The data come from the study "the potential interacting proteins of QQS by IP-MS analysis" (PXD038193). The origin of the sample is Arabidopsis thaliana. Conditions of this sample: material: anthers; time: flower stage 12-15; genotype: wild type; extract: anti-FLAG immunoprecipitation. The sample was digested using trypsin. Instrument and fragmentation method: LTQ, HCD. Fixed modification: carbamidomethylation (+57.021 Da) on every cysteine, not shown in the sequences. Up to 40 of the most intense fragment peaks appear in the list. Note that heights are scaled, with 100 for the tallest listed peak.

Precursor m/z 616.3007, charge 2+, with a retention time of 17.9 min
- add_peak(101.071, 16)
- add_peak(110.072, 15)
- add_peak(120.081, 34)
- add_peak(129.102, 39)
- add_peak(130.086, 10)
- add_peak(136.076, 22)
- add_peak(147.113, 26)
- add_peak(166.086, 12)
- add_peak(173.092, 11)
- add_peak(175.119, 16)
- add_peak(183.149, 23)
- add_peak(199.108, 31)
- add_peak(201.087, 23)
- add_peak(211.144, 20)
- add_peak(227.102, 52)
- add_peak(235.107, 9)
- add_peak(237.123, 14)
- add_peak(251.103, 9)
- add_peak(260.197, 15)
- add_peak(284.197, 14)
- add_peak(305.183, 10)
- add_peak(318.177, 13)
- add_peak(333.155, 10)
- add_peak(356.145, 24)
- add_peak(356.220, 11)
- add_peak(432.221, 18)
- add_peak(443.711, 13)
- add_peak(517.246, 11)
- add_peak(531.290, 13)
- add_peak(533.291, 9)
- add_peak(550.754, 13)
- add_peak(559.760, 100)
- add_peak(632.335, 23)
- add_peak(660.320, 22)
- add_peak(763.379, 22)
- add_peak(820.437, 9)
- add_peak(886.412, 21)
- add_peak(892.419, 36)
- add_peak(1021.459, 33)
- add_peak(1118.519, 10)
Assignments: 147.113: y1, 318.177: y4, 432.221: y5, 531.290: y6, 632.335: y7, 763.379: y8, 892.419: y9, 1021.459: y10, 1118.519: y11, 559.760: y11 2+, 211.144: b2, 129.102: y1-H2O, 130.086: y1-NH3, 550.754: y11-H2O 2+, 183.149: a2, 199.108: int(PE-CO), 227.102: int(PE), 356.145: int(PEE)
Call: LPEEMTVNGGGK, 99%
Modified residues: none
Theoretical neutral mass: 1230.5914 Da
Precursor mass error: -3.7 ppm
Share of listed intensity explained: 61%
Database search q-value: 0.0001
Neutral mass: 1230.587 Da
Order not shown by the fragments: none